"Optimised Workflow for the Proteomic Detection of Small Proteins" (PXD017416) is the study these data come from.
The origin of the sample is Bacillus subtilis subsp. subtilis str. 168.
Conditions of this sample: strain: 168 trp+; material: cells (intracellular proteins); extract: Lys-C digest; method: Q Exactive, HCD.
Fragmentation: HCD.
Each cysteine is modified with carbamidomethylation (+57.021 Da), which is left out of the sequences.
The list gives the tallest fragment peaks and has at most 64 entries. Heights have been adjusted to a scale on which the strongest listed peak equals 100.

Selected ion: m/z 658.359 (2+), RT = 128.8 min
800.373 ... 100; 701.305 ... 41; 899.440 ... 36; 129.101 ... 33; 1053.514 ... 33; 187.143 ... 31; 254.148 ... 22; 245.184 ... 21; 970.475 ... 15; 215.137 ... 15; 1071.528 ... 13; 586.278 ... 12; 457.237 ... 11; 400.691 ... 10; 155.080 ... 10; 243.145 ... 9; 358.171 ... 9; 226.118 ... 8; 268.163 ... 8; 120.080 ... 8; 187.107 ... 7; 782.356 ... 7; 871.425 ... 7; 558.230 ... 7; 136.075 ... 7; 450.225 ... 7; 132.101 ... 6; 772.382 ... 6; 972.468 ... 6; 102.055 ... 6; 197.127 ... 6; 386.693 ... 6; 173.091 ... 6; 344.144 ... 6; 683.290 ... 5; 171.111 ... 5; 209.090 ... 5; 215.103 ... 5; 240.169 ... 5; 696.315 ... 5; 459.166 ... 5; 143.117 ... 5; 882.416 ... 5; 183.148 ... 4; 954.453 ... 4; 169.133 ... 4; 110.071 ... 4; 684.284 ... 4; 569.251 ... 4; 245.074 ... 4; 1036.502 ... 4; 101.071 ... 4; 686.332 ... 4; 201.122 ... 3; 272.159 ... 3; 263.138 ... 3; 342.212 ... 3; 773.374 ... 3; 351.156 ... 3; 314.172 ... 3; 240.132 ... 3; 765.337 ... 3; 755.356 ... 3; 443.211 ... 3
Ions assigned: b7 (800.373), b6 (701.305), b8 (899.440), b10-H2O (1053.514), int(TI-CO) (187.143), int(VAT-H2O) (254.148), y2 (245.184), b9 (970.475), int(TI) (215.137), b10 (1071.528), b5 (586.278), b4 (457.237), b7++ (400.691), int(AT-H2O) (155.080), b2 (243.145), b3 (358.171), b2-NH3 (226.118), int(DV-CO) (187.107), b7-H2O (782.356), b8++ (450.225), y1 (132.101), a7 (772.382), immonium E (102.055), int(TI-H2O) (197.127), int(AT) (173.091), int(DVE) (344.144), b6-H2O (683.290), int(VA) (171.111), int(DV) (215.103), int(DVED) (459.166), int(VA-CO) (143.117), b8-NH3 (882.416), b6-NH3 (684.284), b5-NH3 (569.251), int(ED) (245.074), int(VAT) (272.159), b6++ (351.156), int(DVV) (314.172), int(VEDV) (443.211)
Peptide candidates:
  NKDVEDVVATIL: 99%
Mods: none; Elemental formula: C57H98N14O21; Calculated monoisotopic mass: 1314.7031 Da; Share of listed intensity explained: 78%; Protein match: Fructose-1,6-bisphosphatase class 2 (glpX, Q03224); Protein positions: 151-162; Cleavage: one end was not made by the enzyme; Stretches of unproven order: N1-K2